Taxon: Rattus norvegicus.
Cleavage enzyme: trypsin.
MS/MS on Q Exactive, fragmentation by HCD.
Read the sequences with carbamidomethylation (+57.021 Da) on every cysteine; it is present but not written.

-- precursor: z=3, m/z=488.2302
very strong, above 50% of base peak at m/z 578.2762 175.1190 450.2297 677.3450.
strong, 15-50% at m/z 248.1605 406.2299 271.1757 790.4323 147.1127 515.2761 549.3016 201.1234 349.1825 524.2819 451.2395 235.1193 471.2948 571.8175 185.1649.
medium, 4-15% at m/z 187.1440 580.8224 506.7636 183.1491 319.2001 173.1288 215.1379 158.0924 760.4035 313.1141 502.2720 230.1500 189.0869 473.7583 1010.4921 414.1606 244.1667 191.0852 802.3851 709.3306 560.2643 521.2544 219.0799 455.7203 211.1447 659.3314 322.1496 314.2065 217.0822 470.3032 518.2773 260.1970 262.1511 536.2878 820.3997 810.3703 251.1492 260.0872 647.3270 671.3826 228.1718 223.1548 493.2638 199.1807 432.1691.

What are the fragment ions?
{"y1 +R": 175.1190, "y2 +S": 262.1511, "y3 +S": 349.1825, "y4 +T": 450.2297, "y5 +V": 549.3016, "y6 +C": 709.3306, "y7 +T": 810.3703, "y9 +SL": 1010.4921, "b2 +MS": 219.0799, "y1-NH3": 158.0924, "a2": 191.0852, "internal SPH": 322.1496}

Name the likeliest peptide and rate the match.
MSPHSLTCVTSSR
Match confidence: secure, 99%
Probably mixed in: KVLEHTTHTLLVGDSATK (4+), giving y1 147.1127, b2 228.1718, y2 248.1605, y3 319.2001, y4 406.2299, y5 521.2544, y6 578.2762, y7 677.3450, y8 790.4323